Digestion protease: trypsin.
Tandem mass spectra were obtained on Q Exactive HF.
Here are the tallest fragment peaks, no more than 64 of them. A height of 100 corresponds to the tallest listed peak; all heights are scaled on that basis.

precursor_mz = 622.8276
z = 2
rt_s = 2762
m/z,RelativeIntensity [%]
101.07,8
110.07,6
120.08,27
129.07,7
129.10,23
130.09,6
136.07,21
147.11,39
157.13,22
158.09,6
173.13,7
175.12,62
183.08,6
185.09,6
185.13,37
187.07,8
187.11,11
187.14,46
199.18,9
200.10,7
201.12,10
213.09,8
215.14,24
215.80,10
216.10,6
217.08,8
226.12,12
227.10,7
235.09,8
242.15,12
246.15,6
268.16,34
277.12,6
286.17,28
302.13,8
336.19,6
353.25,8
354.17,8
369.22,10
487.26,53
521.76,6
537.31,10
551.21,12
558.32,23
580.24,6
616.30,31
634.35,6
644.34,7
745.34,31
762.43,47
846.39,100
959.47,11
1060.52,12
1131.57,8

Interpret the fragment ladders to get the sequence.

The precursor ion at m/z 622.8276 carries charge 2+, so its neutral mass is 1243.641 Da.

y series | from C-terminus | start H2O + H+ (19.018):
y1 175.12: +156.10 = R
y? 487.26: +312.14 = a stretch of undetermined residues
y? 616.30: +129.04 = E
y? 745.34: +129.04 = E
y? 846.39: +101.05 = T
y? 959.47: +113.08 = L/I
y? 1060.52: +101.05 = T
y? 1131.57: +71.05 = A
The whole peptide (MH+) lies 113.08 above the last y ion, matching L/I

b series | from N-terminus | start H+ (1.007):
b2 185.13: +184.12 = a gap consistent with A + L/I
b3 286.17: +101.04 = T

The steps fix LATLTEE<gap 312.14>R, where a mass stands for residues that they leave open. Each L may be isoleucine.

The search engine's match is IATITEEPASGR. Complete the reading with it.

Gap 312.14 -> PASG (312.143)
The whole peptide comes to 1243.641 Da, against 1243.641 measured.

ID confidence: 0.99
Fragment assignments: 175.12 y1; 487.26 y5; 616.30 y6; 745.34 y7; 846.39 y8; 959.47 y9; 1060.52 y10; 1131.57 y11; 185.13 b2; 286.17 b3; 158.09 y1-NH3; 521.76 y10-H2O^2; 268.16 b3-H2O; 157.13 a2; 187.14 internal-TI-CO; 215.14 internal-TI; 216.10 internal-ASG; 227.10 internal-EP